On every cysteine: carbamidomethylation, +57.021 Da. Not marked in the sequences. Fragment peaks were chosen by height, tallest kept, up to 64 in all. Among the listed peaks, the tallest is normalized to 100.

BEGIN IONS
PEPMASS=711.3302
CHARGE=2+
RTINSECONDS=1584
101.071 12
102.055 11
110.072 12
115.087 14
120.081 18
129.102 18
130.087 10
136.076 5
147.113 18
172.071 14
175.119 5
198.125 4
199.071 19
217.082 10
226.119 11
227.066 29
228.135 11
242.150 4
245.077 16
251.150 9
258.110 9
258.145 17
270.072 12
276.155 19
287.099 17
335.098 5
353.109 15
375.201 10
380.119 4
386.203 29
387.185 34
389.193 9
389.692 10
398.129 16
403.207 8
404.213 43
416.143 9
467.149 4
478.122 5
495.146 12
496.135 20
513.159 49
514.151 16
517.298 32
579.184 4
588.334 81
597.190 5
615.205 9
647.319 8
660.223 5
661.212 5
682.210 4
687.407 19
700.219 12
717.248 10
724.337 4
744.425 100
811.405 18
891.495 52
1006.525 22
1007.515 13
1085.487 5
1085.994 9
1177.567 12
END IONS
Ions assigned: 147.113: y(1) +K, 276.155: y(2) +E, 404.213: y(3) +Q, 517.298: y(4) +I, 588.334: y(5) +A, 687.407: y(6) +V, 744.425: y(7) +G, 891.495: y(8) +F, 1006.525: y(9) +D, 245.077: b(2) +ED, 416.143: b(4) +GN, 129.102: y(1)-H2O, 130.087: y(1)-NH3, 258.145: y(2)-H2O, 386.203: y(3)-H2O, 387.185: y(3)-NH3, 227.066: b(2)-H2O, 398.129: b(4)-H2O, 513.159: b(5)-H2O, 660.223: b(6)-H2O, 661.212: b(6)-NH3, 717.248: b(7)-H2O, 102.055: a(1), 217.082: a(2), 172.071: int GN, 228.135: int GVA, 242.150: int IQ, 258.110: int QE, 287.099: int DGN, 375.201: int FGVA, 101.071: imm Q, 120.081: imm F
Match: EDGNDFGVAIQEK, probability 0.99
Modified residues: none | Molecular formula: C60H92N16O24 | Monoisotopic mass: 1420.6470 Da | Error: -0.8 ppm | Explained intensity: 71% | Bond coverage: 10 of 12 | Source protein: Proteasome activator complex subunit 2 (PSME2, Q9UL46) | Protein positions: 133-145

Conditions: The sample originates from Homo sapiens. Conditions of this sample: run type: fraction series; strain: Hep3B; material: cells; health: hepatocellular carcinoma; method: Q Exactive, data-dependent LC-MS/MS; fraction: fraction 17. These are HCD spectra.